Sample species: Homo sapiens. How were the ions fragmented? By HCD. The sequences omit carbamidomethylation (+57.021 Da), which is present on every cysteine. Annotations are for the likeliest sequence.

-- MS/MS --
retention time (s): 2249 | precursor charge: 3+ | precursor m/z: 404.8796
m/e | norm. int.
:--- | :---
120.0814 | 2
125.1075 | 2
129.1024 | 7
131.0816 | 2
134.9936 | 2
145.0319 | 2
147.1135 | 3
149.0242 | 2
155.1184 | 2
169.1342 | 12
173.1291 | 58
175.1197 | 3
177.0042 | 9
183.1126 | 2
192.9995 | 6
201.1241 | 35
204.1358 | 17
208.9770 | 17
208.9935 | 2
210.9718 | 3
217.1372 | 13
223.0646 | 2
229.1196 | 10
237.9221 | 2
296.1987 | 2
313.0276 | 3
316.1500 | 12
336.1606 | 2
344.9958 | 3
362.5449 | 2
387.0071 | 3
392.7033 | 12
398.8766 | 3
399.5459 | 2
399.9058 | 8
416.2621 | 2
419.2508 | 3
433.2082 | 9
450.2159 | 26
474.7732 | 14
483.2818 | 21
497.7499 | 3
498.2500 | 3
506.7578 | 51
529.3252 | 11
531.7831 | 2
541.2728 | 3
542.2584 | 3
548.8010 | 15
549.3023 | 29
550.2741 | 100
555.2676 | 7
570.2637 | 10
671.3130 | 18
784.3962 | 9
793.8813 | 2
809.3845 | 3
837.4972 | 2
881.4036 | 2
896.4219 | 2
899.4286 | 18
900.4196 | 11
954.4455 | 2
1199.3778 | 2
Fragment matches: 129.10 -> y1-18 | 147.11 -> y1 | 173.13 -> a2 | 183.11 -> b2-18 | 201.12 -> b2 | 204.14 -> y2 | 229.12 -> int. LD | 296.20 -> b3-18 | 316.15 -> int. SLD | 336.16 -> y6^2+ | 392.70 -> y7^2+ | 398.88 -> prec-18^3+ | 433.21 -> y4 | 450.22 -> y8^2+ | 497.75 -> y9-18^2+ | 498.25 -> y9-17^2+ | 506.76 -> y9^2+ | 541.27 -> y10-18^2+ | 550.27 -> y10^2+ | 570.26 -> y5 | 671.31 -> y6 | 784.40 -> y7 | 899.43 -> y8
Candidate sequences: {"LSLDLTHNN(deam)GK": 0.90, "LSLDLTHN(deam)NGK": 0.05}
Formula: C51H85N15O19
Theoretical neutral mass: 1211.6146 Da
Error: +1.9 ppm
Bonds covered: 9 of 10
From protein: Rho GTPase-activating protein 12 (ARHGAP12, Q8IWW6)
Measured neutral mass: 1211.617 Da
Order not shown by the fragments: N8-N9